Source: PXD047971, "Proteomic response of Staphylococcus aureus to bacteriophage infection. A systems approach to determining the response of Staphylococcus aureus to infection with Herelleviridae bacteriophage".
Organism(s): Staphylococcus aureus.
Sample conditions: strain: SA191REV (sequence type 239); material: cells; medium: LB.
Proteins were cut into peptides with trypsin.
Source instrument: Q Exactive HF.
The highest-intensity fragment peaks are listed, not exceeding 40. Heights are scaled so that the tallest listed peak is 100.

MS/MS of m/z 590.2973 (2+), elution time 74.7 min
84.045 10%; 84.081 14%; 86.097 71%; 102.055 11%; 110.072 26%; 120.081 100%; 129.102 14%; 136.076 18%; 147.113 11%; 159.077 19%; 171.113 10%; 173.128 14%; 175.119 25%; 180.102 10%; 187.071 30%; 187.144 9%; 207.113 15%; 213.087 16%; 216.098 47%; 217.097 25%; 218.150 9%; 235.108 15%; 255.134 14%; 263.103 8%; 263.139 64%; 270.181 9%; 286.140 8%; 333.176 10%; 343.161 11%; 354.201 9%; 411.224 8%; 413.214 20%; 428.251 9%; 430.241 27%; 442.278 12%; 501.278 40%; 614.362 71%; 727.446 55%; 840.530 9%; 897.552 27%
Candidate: no peptide assigned
Measured neutral mass: 1178.580 Da